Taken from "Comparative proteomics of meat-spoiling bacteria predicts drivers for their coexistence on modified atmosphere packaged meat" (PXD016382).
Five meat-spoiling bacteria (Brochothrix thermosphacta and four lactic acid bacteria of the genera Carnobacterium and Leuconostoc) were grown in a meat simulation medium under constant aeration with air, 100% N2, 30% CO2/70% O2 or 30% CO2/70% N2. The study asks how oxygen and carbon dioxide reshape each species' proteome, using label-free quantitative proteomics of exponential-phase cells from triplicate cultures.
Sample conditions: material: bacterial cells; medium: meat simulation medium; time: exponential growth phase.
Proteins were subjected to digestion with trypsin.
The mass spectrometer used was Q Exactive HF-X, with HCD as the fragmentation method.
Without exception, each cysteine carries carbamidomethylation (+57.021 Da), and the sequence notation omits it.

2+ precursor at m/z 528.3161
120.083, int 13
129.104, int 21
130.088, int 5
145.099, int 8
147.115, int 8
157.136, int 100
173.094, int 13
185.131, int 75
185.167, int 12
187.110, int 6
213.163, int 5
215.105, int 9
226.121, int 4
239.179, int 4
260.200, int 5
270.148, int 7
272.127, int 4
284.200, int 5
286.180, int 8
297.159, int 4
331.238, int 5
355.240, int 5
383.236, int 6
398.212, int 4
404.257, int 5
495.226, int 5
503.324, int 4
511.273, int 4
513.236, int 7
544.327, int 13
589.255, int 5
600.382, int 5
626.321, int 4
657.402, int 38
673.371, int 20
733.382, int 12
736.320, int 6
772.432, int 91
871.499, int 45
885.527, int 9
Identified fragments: 157.136 is a2, 772.432 is y8, 185.131 is b2, 871.499 is y9, 657.402 is y7, 129.104 is y1-H2O, 173.094 is int. TA, 185.167 is int. LV-CO, 215.105 is int. VD, 145.099 is int. TA-CO, 147.115 is y1, 286.180 is int. TAI, 270.148 is int. APT, 187.110 is int. VD-CO, 383.236 is int. PTAI, 213.163 is int. LV, 331.238 is y3, 600.382 is y6, 284.200 is b3, 130.088 is y1-NH3, 260.200 is y2, 272.127 is int. VDG, 226.121 is int. GAP
Best candidate: ALVDGAPTAIK 0.50; or ALVDGAPTALK 0.50
Probable second peptide in the scan: DKTEDFIDDVKEK/3 at m/z 527.93, with 404.257 is y3, 503.324 is y4, 589.255 is b5, 733.382 is y6, 736.320 is b6